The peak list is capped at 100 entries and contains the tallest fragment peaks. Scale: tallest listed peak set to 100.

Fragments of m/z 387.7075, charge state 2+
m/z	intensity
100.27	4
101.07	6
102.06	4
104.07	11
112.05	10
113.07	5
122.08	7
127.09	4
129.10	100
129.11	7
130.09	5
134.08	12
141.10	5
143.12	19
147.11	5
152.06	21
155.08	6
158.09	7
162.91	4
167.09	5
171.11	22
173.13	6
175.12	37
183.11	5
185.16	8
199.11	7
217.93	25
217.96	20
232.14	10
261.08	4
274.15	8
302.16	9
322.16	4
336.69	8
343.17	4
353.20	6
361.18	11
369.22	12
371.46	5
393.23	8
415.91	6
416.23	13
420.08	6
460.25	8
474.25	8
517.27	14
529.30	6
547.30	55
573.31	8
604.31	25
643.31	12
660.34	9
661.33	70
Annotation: 175.12 is y1 | 361.18 is y2 | 460.25 is y3 | 517.27 is y4 | 604.31 is y5 | 661.33 is y6 | 171.11 is b2 | 158.09 is y1-NH3 | 343.17 is y2-H2O | 643.31 is y6-H2O | 322.16 is y6-H2O++ | 143.12 is a2 | 129.11 is imm. R
Peptide matches:
  IGSGVE[Carbamidomethyl]R: 75%
Observed mass: 773.400 Da

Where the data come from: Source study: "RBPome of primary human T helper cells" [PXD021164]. The sample comes from Homo sapiens. The study maps RNA-binding proteins (the RBPome) of primary T helper cells by UV crosslinking followed by oligo-dT RNA interactome capture and orthogonal organic phase separation. This human RNA interactome capture subset compares UV-crosslinked with non-crosslinked CD4+ T cell blasts cultured under TH0 conditions from separate donors, plus one induced regulatory T cell sample. Recorded for this sample: material: CD4+ T helper cells (TH0 culture); treatment: UV crosslinking; extract: oligo-dT RNA interactome capture eluate, RNase treated. Digestion enzyme: trypsin. Which instrument and fragmentation? Q Exactive HF and HCD.